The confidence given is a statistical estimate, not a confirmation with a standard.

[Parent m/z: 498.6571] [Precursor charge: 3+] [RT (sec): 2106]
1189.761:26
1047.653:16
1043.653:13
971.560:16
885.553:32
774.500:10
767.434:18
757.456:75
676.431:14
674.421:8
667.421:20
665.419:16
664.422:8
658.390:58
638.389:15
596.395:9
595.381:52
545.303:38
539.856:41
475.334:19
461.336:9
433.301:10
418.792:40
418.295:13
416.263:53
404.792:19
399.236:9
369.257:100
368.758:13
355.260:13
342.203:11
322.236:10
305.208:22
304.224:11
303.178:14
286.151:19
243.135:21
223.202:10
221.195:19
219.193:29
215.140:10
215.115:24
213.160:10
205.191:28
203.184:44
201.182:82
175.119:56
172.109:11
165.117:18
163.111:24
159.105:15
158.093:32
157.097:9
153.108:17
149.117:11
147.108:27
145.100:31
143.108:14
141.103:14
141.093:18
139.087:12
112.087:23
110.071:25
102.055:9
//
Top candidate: [iTRAQ8plex]-K[iTRAQ8plex]VLELAGR, near certain, 99%
Modified residues: an iTRAQ 8-plex tag on the N-terminus and an iTRAQ 8-plex tag on K1
Calculated mass: 1492.9551 Da
Explained intensity: 42%
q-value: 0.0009
Observed mass: 1492.949 Da
Peak annotations:
m/z 102.055: imm. E
m/z 112.087: imm. R-NH3
m/z 158.093: y1-NH3
m/z 175.119: y1
m/z 215.115: y2-NH3
m/z 286.151: y3-NH3
m/z 303.178: y3
m/z 342.203: internal VLE
m/z 369.257: b1++
m/z 399.236: y4-NH3
m/z 416.263: y4
m/z 418.792: b2++
m/z 475.334: b3++
m/z 539.856: b4++
m/z 545.303: y5
m/z 596.395: b5++
m/z 658.390: y6
m/z 757.456: y7

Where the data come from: Organism of origin: Capra hircus. Experimental condition: strain: Anhui white goat; material: ovary; itraq mix: prepubertal and pubertal ovaries. The digest was prepared with trypsin. Spectra were acquired on Q Exactive HF.